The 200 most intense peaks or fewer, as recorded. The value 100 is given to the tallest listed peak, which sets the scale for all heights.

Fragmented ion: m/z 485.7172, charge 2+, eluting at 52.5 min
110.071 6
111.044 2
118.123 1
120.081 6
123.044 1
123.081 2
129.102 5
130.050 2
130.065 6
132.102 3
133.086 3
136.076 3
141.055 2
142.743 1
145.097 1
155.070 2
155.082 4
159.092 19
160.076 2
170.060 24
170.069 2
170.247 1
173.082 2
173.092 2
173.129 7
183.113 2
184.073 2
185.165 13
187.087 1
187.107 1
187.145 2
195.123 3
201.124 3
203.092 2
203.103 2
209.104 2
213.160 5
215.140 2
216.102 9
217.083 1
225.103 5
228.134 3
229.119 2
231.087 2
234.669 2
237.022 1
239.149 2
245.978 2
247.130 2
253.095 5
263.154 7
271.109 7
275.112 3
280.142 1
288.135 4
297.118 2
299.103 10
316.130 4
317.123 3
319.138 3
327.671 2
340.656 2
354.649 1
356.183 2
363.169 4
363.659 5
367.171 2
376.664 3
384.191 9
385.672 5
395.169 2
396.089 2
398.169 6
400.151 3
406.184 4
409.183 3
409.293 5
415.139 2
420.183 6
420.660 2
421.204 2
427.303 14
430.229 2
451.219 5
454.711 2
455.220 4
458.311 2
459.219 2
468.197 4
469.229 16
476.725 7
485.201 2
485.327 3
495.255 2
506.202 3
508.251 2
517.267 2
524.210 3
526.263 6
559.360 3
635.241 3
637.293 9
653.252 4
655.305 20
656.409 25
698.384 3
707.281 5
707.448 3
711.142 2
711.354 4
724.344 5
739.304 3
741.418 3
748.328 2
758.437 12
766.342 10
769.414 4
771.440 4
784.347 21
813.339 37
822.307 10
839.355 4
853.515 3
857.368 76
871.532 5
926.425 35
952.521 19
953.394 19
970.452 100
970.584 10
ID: WEEAAHDL [probable, 90%]
Mods: none
Formula: C43H59N11O15
Theoretical neutral mass: 969.4192 Da
Error: +0.7 ppm
Bond coverage: 7 of 7
Neutral mass: 969.420 Da
Matched peaks: 132.102 [y1 +L] | 247.130 [y2 +D] | 384.191 [y3 +H] | 455.220 [y4 +A] | 526.263 [y5 +A] | 655.305 [y6 +E] | 784.347 [y7 +E] | 316.130 [b2 +WE] | 229.119 [y2-H2O] | 508.251 [y5-H2O] | 637.293 [y6-H2O] | 766.342 [y7-H2O] | 288.135 [a2] | 110.071 [imm. H] | 159.092 [imm. W]
Looks chimeric with: VLLKSPSQV (2+), giving 213.160 [b2] | 430.229 [y4] | 758.437 [y7] | 853.515 [b8] | 871.532 [y8]

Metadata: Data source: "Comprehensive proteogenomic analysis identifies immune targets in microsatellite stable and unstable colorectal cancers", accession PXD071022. Sample from Homo sapiens. Recorded for this sample: material: primary tumor tissue (colon); clinical group: colorectal adenocarcinoma; extract: HLA class I peptides (W6/32 immunoprecipitation). Prep note: protease digestion skipped. The measurements were made on Orbitrap Ascend.